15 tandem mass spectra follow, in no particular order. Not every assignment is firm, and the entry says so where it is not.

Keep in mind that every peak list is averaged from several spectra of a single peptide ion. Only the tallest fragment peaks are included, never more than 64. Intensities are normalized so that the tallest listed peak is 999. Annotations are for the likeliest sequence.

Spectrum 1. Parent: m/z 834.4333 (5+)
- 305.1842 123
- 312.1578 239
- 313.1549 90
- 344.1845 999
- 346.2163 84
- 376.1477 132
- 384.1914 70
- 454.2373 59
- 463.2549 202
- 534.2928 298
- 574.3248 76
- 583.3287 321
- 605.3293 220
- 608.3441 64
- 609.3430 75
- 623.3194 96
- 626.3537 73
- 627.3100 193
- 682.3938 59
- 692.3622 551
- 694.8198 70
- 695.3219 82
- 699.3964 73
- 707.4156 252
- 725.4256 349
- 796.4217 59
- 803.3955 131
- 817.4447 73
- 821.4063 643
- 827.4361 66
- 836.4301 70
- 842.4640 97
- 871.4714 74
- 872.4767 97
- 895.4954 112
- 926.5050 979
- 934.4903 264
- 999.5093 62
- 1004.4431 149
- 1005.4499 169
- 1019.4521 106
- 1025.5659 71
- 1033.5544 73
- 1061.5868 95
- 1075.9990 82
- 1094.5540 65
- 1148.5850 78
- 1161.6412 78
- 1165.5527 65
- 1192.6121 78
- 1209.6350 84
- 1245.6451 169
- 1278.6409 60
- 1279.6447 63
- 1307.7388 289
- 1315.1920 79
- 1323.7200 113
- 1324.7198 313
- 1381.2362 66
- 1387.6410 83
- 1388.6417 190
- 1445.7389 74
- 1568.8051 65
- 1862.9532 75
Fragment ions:
m/z 305.1842: y3
m/z 463.2549: y5
m/z 534.2928: y6
m/z 605.3293: y7
m/z 692.3622: y8
m/z 821.4063: y9
m/z 934.4903: y10
m/z 1033.5544: y11
m/z 1148.5850: y12
m/z 1245.6451: y13
m/z 623.3194: y13++
m/z 1025.5659: y29+++
m/z 346.2163: b3
m/z 574.3248: b5
m/z 836.4301: b7
m/z 1165.5527: b10
m/z 1278.6409: b11
m/z 1862.9532: b16
m/z 803.3955: y9-H2O
m/z 1315.1920: b23-H2O++
m/z 312.1578: int PDV
m/z 376.1477: int YPD
m/z 1279.6447: b11 isotope
Top hit: VFVEVFDEEALKLEDVKWLAQGTIYPDVIESAASATGK 90%
Matched intensity: 37%

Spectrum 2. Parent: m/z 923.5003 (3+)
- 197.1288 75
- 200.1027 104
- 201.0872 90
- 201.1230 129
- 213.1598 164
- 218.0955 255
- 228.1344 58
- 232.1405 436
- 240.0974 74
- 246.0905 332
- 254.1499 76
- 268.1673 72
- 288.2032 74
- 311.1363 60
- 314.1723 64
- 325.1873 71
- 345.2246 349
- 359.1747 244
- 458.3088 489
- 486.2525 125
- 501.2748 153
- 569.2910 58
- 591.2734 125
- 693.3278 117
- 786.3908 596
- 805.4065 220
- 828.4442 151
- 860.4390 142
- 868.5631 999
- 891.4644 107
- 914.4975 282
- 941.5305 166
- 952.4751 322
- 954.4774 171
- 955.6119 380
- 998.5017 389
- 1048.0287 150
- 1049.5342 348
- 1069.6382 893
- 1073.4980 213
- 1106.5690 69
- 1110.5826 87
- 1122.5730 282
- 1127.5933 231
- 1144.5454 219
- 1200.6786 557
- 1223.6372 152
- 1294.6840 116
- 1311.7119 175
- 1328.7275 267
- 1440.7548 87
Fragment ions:
m/z 232.1405: y2
m/z 345.2246: y3
m/z 458.3088: y4
m/z 868.5631: y8
m/z 1069.6382: y10
m/z 1200.6786: y11
m/z 1328.7275: y12
m/z 213.1598: b2
m/z 486.2525: b5
m/z 828.4442: b8
m/z 941.5305: b9
m/z 1127.5933: b11
m/z 1311.7119: b13
m/z 1440.7548: b14
m/z 1294.6840: b13-NH3
m/z 201.0872: int AQ(deam)
m/z 201.1230: int SL
m/z 218.0955: int MN-CO
m/z 246.0905: int MN
m/z 314.1723: int ELA
Top hit: VIDGTLTQLGELAQ(deam)QMNSPSLIIIGR 85%; VIDGTLTQLGELAQQ(deam)MNSPSLIIIGR 10%
Matched intensity: 53%

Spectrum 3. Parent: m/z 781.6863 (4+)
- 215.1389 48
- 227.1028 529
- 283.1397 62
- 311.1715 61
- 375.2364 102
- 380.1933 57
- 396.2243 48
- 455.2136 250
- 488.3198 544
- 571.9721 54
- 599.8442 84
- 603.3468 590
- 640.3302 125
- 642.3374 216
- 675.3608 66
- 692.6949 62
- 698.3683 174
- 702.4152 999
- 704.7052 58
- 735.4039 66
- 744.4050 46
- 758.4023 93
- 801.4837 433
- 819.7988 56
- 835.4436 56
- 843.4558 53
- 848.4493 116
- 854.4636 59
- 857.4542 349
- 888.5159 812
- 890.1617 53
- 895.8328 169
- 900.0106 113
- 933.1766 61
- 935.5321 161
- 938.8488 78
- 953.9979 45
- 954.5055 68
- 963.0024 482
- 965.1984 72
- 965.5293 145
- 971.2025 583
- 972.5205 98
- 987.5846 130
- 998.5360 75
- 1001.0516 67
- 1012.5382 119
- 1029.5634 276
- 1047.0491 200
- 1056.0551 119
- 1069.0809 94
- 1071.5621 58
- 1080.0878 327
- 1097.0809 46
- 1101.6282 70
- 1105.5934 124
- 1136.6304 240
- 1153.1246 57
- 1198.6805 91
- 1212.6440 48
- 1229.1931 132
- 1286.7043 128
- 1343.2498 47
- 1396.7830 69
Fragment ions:
m/z 375.2364: y3
m/z 488.3198: y4
m/z 603.3468: y5
m/z 702.4152: y6
m/z 801.4837: y7
m/z 888.5159: y8
m/z 987.5846: y9
m/z 1101.6282: y10
m/z 1198.6805: y11
m/z 599.8442: y11++
m/z 1396.7830: y13
m/z 900.0106: y16++
m/z 935.5321: y17++
m/z 1001.0516: y18++
m/z 1029.5634: y19++
m/z 1080.0878: y20++
m/z 1136.6304: y21++
m/z 1229.1931: y23++
m/z 819.7988: y23+++
m/z 1286.7043: y24++
m/z 1343.2498: y25++
m/z 895.8328: y25+++
m/z 938.8488: y26+++
m/z 971.2025: y27+++
m/z 1069.0809: b20++
m/z 1153.1246: b22-H2O++
m/z 215.1389: int LT
m/z 227.1028: int PE
m/z 311.1715: int PNV
m/z 455.2136: int PELN(deam)
m/z 640.3302: int PELN(deam)GK
Top hit: VLPELN(deam)GKLTGMAFRVPTPNVSVVDLTVR 99%
Matched intensity: 68%

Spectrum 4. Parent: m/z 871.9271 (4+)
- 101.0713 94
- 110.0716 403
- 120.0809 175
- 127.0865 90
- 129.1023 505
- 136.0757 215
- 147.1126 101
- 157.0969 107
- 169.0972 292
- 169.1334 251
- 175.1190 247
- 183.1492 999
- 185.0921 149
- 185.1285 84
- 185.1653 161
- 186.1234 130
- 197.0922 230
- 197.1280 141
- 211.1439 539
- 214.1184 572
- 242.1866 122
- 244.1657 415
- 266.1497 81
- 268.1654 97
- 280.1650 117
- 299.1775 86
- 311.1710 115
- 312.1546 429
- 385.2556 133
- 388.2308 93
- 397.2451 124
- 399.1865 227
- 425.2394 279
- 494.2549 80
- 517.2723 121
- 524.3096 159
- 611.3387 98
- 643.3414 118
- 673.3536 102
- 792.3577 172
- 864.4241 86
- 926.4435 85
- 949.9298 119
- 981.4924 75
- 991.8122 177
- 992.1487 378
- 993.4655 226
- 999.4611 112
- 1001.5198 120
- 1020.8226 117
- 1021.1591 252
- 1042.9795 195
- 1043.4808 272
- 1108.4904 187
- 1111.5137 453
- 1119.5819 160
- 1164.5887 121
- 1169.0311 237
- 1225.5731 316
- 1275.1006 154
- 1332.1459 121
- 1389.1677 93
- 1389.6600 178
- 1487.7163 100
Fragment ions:
m/z 175.1190: y1
m/z 388.2308: y3
m/z 517.2723: y4
m/z 864.4241: y7
m/z 993.4655: y8
m/z 1108.4904: y9
m/z 792.3577: y13++
m/z 949.9298: y16++
m/z 999.4611: y17++
m/z 1042.9795: y18++
m/z 1111.5137: y19++
m/z 1169.0311: y20++
m/z 1225.5731: y21++
m/z 1275.1006: y22++
m/z 1389.1677: y24++
m/z 926.4435: y24+++
m/z 991.8122: y26+++
m/z 1020.8226: y27+++
m/z 312.1546: b3
m/z 425.2394: b4
m/z 197.0922: b2-H2O
m/z 397.2451: a4
m/z 399.1865: int SPVD
m/z 524.3096: int PVDLV
m/z 110.0716: immonium H
m/z 120.0809: immonium F
m/z 992.1487: y26+++ isotope
m/z 1021.1591: y27+++ isotope
m/z 1043.4808: y18++ isotope
m/z 1389.6600: y24++ isotope
Top hit: VN(deam)PLSPVDLVIDHSVTVDRFGDDEAFEENVR 98%
Matched intensity: 48%

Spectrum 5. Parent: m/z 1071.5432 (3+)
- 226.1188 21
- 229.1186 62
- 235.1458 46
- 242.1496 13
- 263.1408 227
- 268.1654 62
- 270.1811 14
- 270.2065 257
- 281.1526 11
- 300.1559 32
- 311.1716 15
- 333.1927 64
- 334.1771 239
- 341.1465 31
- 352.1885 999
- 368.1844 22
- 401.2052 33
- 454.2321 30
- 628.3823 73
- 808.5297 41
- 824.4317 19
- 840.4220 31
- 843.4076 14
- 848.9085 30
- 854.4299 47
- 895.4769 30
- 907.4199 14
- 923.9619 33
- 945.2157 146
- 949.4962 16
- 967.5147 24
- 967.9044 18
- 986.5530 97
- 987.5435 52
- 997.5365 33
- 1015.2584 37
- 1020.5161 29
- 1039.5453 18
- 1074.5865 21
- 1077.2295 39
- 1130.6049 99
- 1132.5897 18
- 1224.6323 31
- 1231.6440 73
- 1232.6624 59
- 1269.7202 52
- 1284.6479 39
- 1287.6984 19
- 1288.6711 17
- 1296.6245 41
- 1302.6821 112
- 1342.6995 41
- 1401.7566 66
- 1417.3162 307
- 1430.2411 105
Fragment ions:
m/z 333.1927: y2
m/z 628.3823: y5
m/z 987.5435: y8
m/z 1074.5865: y9
m/z 1232.6624: y11
m/z 229.1186: b2
m/z 300.1559: b3
m/z 401.2052: b4
m/z 854.4299: b8
m/z 967.5147: b9
m/z 1224.6323: b11
m/z 949.4962: b9-H2O
Top hit: VEATPQDIIAWTEGN(deam)ALVATGSPFN(deam)PVVWK 85%
Matched intensity: 12%

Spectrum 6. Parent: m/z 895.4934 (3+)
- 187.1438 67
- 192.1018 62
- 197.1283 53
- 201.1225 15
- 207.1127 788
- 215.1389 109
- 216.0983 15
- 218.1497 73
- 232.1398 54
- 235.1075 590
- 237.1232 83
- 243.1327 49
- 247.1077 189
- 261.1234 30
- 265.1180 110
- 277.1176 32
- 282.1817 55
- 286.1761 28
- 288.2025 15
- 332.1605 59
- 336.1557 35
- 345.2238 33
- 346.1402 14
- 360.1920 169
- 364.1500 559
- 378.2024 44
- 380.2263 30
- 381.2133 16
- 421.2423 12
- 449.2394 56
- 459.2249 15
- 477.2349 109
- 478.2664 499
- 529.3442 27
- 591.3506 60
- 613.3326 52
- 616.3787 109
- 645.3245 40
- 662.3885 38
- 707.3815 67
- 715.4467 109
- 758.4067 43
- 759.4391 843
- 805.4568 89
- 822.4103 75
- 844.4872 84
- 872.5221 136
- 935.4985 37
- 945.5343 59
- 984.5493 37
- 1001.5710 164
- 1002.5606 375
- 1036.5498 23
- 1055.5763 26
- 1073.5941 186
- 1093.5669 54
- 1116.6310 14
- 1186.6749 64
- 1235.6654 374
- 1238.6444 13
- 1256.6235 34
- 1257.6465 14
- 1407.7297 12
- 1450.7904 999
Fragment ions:
m/z 232.1398: y2
m/z 345.2238: y3
m/z 529.3442: y5
m/z 616.3787: y6
m/z 715.4467: y7
m/z 844.4872: y8
m/z 945.5343: y9
m/z 1002.5606: y10
m/z 1073.5941: y11
m/z 1186.6749: y12
m/z 1450.7904: y14
m/z 984.5493: y10-H2O
m/z 1055.5763: y11-H2O
m/z 286.1761: int TLA
m/z 360.1920: int YTL-H2O
m/z 378.2024: int YTL
m/z 449.2394: int YTLA
Top hit: VLLFVDN(deam)IYRYTLAGTEVSALLGR 90%
Matched intensity: 30%

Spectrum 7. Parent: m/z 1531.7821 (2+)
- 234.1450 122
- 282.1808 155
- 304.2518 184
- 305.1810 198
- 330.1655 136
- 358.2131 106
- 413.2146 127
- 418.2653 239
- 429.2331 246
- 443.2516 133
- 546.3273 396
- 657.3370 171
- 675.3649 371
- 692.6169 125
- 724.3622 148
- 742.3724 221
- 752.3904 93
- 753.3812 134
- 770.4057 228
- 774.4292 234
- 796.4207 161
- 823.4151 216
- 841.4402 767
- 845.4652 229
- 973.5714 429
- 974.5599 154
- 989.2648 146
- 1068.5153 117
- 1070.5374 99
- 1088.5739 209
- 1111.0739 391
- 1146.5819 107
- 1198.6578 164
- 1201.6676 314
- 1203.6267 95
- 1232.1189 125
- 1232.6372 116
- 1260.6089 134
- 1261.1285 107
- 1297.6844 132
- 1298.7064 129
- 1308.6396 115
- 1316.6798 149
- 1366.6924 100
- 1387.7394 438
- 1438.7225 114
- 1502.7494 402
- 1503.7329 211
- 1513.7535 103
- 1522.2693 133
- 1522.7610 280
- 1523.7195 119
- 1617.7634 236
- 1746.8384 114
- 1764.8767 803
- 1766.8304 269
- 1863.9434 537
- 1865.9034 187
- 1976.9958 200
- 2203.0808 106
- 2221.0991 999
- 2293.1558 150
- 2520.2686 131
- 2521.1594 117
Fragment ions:
m/z 234.1450: y2
m/z 305.1810: y3
m/z 418.2653: y4
m/z 546.3273: y6
m/z 675.3649: y7
m/z 774.4292: y8
m/z 845.4652: y9
m/z 973.5714: y10
m/z 1088.5739: y11
m/z 1201.6676: y12
m/z 1316.6798: y13
m/z 1387.7394: y14
m/z 1502.7494: y15
m/z 1617.7634: y16
m/z 1764.8767: y17
m/z 1863.9434: y18
m/z 1976.9958: y19
m/z 2221.0991: y21
m/z 1111.0739: y21++
m/z 1146.5819: y22++
m/z 1232.6372: y24++
m/z 2521.1594: y25
m/z 1261.1285: y25++
m/z 1438.7225: y28++
m/z 429.2331: b4
m/z 1298.7064: b13
m/z 1746.8384: b17
m/z 657.3370: y7-H2O
m/z 2203.0808: y21-H2O
m/z 1308.6396: y26-H2O++
m/z 282.1808: b3-H2O
m/z 753.3812: b8-H2O
m/z 1068.5153: b11-H2O
m/z 1522.7610: p-H2O++
m/z 330.1655: int SLE
m/z 358.2131: int PFI
m/z 443.2516: int SLEL
m/z 974.5599: y10 isotope
m/z 1503.7329: y15 isotope
Top hit: VSLELGGN(deam)APFIVFDDADLDKAVEGALASK 99%
Matched intensity: 69%

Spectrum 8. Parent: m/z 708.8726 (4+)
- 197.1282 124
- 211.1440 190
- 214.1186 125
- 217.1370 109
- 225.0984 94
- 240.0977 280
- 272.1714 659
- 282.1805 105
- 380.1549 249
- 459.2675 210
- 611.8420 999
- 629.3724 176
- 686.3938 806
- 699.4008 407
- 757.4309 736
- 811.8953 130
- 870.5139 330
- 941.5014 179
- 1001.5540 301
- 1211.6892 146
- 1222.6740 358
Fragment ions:
m/z 459.2675: y4
m/z 629.3724: y6
m/z 686.3938: y7
m/z 757.4309: y8
m/z 870.5139: y9
m/z 1001.5540: y10
m/z 1211.6892: y12
m/z 214.1186: b2
m/z 211.1440: int PI
m/z 225.0984: int SH
Top hit: VNSHNGEELRGYHKPIMLAGGIGNIR 90%
Matched intensity: 46%

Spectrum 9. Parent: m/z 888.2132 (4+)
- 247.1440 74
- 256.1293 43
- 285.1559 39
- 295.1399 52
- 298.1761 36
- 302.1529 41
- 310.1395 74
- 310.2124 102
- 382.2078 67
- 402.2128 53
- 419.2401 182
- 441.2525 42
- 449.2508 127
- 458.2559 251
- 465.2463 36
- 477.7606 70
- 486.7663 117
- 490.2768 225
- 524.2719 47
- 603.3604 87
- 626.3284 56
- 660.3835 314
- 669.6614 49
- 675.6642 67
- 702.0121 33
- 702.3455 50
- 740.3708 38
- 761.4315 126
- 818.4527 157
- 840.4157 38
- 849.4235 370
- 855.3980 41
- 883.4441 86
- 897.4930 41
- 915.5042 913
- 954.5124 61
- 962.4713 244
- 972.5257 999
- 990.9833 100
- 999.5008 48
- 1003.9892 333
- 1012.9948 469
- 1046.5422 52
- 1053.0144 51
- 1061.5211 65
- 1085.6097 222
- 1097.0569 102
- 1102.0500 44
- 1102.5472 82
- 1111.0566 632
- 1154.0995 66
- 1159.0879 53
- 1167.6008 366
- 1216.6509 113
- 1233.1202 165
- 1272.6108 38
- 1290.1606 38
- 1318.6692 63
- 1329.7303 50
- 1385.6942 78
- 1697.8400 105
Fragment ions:
m/z 419.2401: y3
m/z 490.2768: y4
m/z 603.3604: y5
m/z 660.3835: y6
m/z 761.4315: y7
m/z 818.4527: y8
m/z 915.5042: y9
m/z 458.2559: y9++
m/z 972.5257: y10
m/z 486.7663: y10++
m/z 1085.6097: y11
m/z 1216.6509: y12
m/z 1329.7303: y13
m/z 247.1440: b2
m/z 626.3284: b5
m/z 740.3708: b6
m/z 855.3980: b7
m/z 1272.6108: b10
m/z 1385.6942: b11
m/z 1697.8400: b14
m/z 849.4235: b14++
m/z 962.4713: b16++
m/z 1012.9948: b17++
m/z 675.6642: b17+++
m/z 1061.5211: b18++
m/z 1111.0566: b19++
m/z 1167.6008: b20++
m/z 1233.1202: b21++
m/z 402.2128: y3-NH3
m/z 897.4930: y9-H2O
m/z 449.2508: y9-H2O++
m/z 954.5124: y10-H2O
m/z 477.7606: y10-H2O++
m/z 840.4157: b14-H2O++
m/z 1003.9892: b17-H2O++
m/z 1053.0144: b18-NH3++
m/z 1102.0500: b19-H2O++
m/z 1102.5472: b19-NH3++
m/z 1159.0879: b20-NH3++
m/z 256.1293: int PGT
m/z 298.1761: int TPV
m/z 302.1529: int MIG
m/z 310.2124: int PVI
m/z 441.2525: int PVIM
m/z 524.2719: int PETPV
Top hit: VFIEHNDNFRLPTNPETPVIMIGPGTGIAPFR 99%
Matched intensity: 89%

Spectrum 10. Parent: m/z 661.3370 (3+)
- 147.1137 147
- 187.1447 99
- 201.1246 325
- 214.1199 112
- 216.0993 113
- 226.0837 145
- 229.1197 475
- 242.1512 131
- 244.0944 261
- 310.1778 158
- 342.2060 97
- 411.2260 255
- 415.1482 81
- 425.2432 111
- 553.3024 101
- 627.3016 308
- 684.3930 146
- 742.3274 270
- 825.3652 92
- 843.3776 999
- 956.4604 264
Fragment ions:
m/z 147.1137: y1
m/z 310.1778: y2
m/z 411.2260: y3
m/z 627.3016: y5
m/z 742.3274: y6
m/z 843.3776: y7
m/z 956.4604: y8
m/z 229.1197: b2
m/z 342.2060: b3
m/z 684.3930: b6
m/z 825.3652: y7-H2O
m/z 553.3024: b5-H2O
m/z 201.1246: a2
m/z 214.1199: int VN
m/z 216.0993: int NE-CO
m/z 226.0837: int NE-H2O
m/z 242.1512: int LQ
m/z 244.0944: int NE
Top hit: VELQTLVNEITDSETYK 99%
Matched intensity: 94%

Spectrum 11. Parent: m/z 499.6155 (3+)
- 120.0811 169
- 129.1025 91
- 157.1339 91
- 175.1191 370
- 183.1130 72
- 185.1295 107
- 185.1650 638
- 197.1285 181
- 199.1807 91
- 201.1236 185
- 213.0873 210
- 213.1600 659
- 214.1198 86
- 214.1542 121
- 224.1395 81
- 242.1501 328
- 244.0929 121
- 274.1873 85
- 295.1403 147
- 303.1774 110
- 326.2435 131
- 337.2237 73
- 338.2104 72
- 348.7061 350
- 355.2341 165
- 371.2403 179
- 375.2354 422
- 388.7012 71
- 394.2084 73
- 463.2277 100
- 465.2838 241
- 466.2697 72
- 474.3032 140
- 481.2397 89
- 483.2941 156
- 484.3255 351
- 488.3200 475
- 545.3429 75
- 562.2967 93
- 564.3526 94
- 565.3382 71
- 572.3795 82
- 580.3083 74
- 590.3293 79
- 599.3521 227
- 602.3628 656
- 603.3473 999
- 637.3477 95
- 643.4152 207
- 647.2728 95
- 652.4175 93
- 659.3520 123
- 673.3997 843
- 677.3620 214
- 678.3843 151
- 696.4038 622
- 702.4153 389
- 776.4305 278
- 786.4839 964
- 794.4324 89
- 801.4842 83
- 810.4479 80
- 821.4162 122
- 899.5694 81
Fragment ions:
m/z 175.1191: y1
m/z 274.1873: y2
m/z 375.2354: y3
m/z 488.3200: y4
m/z 603.3473: y5
m/z 702.4153: y6
m/z 801.4842: y7
m/z 197.1285: b2
Top hit: VPTPN(deam)VSVVDLTVR 99%
Matched intensity: 21%

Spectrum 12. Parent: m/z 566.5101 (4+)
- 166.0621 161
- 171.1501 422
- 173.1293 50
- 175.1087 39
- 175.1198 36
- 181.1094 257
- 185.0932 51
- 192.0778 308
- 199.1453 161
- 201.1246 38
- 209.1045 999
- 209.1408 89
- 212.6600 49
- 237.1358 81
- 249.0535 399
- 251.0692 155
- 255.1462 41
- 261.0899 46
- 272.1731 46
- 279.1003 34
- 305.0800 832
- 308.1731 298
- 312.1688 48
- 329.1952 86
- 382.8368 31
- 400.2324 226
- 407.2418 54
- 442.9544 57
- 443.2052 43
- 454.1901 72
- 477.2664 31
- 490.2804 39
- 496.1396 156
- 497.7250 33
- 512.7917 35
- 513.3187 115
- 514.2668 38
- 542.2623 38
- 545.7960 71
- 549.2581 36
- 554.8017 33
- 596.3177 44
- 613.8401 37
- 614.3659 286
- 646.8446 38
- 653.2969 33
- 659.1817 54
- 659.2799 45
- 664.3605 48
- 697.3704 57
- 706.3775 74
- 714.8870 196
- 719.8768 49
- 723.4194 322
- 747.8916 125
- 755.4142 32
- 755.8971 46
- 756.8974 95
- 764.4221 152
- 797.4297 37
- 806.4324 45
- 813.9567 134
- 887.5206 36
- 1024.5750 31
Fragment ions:
m/z 175.1198: y1
m/z 272.1731: y2
m/z 329.1952: y3
m/z 400.2324: y4
m/z 513.3187: y5
m/z 614.3659: y6
m/z 255.1462: y2-NH3
m/z 312.1688: y3-NH3
Top hit: VPHAH(ph)VVT(ph)TTT(ph)HKTLAGPR 20%; VPHAH(ph)VVT(ph)TT(ph)THKTLAGPR 15%; VPHAH(ph)VVTT(ph)TT(ph)HKTLAGPR 15%; VPHAH(ph)VVT(ph)T(ph)TTHKTLAGPR 15%

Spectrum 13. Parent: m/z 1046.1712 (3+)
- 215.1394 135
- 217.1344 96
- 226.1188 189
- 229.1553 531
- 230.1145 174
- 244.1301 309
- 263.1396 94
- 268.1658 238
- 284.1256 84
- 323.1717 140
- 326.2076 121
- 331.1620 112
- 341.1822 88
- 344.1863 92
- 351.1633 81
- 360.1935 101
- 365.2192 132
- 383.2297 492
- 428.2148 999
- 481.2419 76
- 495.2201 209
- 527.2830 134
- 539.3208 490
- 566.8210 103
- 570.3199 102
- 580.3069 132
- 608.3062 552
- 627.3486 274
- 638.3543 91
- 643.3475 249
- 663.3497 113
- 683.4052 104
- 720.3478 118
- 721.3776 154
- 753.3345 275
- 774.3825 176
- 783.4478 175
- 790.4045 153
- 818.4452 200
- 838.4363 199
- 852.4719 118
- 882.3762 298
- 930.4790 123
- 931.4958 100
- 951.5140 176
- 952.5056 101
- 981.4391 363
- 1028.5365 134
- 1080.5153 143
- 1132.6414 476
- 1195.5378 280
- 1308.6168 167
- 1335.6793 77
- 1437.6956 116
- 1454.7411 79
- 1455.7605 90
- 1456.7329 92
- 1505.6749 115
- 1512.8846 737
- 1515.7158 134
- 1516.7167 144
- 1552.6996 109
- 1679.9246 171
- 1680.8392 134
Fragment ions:
m/z 753.3345: y6
m/z 882.3762: y7
m/z 981.4391: y8
m/z 1080.5153: y9
m/z 1195.5378: y10
m/z 1308.6168: y11
m/z 1437.6956: y12
m/z 1552.6996: y13
m/z 570.3199: b6
m/z 683.4052: b7
m/z 643.3475: b13++
m/z 1455.7605: b15
m/z 268.1658: b3-NH3
Top hit: VGKEGVITVEEGSGLEN(deam)ELDVVEGMQFDR 90%
Matched intensity: 20%

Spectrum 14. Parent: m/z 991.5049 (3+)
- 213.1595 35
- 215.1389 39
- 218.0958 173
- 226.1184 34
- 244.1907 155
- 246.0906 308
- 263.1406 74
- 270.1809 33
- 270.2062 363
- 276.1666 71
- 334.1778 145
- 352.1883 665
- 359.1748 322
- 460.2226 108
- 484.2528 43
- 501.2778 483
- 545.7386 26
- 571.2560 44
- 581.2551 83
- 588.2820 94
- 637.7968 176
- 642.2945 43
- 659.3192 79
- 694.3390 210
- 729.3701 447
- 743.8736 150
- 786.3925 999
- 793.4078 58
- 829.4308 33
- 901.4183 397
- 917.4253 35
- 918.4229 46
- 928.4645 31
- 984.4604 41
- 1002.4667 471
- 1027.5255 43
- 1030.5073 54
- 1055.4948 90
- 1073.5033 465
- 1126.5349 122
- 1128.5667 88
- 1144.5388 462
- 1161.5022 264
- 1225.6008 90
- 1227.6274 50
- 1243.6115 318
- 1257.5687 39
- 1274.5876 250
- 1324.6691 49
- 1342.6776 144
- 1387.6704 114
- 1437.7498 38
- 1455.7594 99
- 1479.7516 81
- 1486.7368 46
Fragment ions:
m/z 276.1666: y2
m/z 501.2778: y4
m/z 729.3701: y6
m/z 786.3925: y7
m/z 901.4183: y8
m/z 1002.4667: y9
m/z 1073.5033: y10
m/z 1144.5388: y11
m/z 1243.6115: y12
m/z 1342.6776: y13
m/z 1455.7594: y14
m/z 484.2528: y4-NH3
m/z 984.4604: y9-H2O
m/z 1055.4948: y10-H2O
m/z 1126.5349: y11-H2O
m/z 1225.6008: y12-H2O
m/z 1324.6691: y13-H2O
m/z 1437.7498: y14-H2O
m/z 1486.7368: p++
m/z 213.1595: int LV
m/z 215.1389: int IT
m/z 226.1184: int PQ
m/z 270.1809: int VVA
Top hit: VKNM(ox)ITGAAQMDGAILVVAATDGPMPQTR 65%; VKNMITGAAQM(ox)DGAILVVAATDGPMPQTR 25%

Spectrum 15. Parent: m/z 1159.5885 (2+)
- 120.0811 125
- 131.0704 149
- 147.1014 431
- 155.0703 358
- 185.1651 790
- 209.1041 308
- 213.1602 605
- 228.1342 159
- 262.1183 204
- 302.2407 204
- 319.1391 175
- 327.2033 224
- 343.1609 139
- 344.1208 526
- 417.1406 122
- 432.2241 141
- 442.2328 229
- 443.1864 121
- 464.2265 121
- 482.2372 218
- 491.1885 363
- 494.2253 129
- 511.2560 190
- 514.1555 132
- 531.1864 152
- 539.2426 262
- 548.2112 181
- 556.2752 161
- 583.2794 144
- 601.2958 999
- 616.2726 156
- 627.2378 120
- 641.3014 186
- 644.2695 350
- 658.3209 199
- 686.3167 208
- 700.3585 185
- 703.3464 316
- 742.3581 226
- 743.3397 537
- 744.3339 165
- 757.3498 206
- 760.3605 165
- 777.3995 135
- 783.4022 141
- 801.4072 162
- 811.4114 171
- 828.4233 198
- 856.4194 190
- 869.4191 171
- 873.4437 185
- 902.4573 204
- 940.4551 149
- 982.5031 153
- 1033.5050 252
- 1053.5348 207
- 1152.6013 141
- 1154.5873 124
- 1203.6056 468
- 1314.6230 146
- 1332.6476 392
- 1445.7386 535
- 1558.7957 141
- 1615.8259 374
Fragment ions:
m/z 464.2265: y5
m/z 601.2958: y6
m/z 700.3585: y7
m/z 801.4072: y8
m/z 902.4573: y9
m/z 1033.5050: y10
m/z 1203.6056: y12
m/z 1332.6476: y13
m/z 1445.7386: y14
m/z 1558.7957: y15
m/z 1615.8259: y16
m/z 1053.5348: y20++
m/z 213.1602: b2
m/z 327.2033: b3
m/z 442.2328: b4
m/z 556.2752: b5
m/z 703.3464: b6
m/z 760.3605: b7
m/z 873.4437: b8
m/z 583.2794: y6-H2O
m/z 783.4022: y8-H2O
m/z 1314.6230: y13-H2O
m/z 539.2426: b5-NH3
m/z 686.3167: b6-NH3
m/z 742.3581: b7-H2O
m/z 743.3397: b7-NH3
m/z 856.4194: b8-NH3
m/z 1154.5873: b11-H2O
m/z 185.1651: a2
m/z 209.1041: int HA
m/z 228.1342: int IN
m/z 262.1183: int NF
m/z 319.1391: int NFG
m/z 343.1609: int IND
m/z 344.1208: int NDN
m/z 432.2241: int NFGI
m/z 491.1885: int NDNF
m/z 120.0811: immonium F
m/z 744.3339: b7-NH3 isotope
Top hit: VINDNFGIIEGLMTTVHATTAT 99%
Matched intensity: 70%

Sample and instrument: The sample material stems from Escherichia coli. The peptide ions were fragmented by HCD.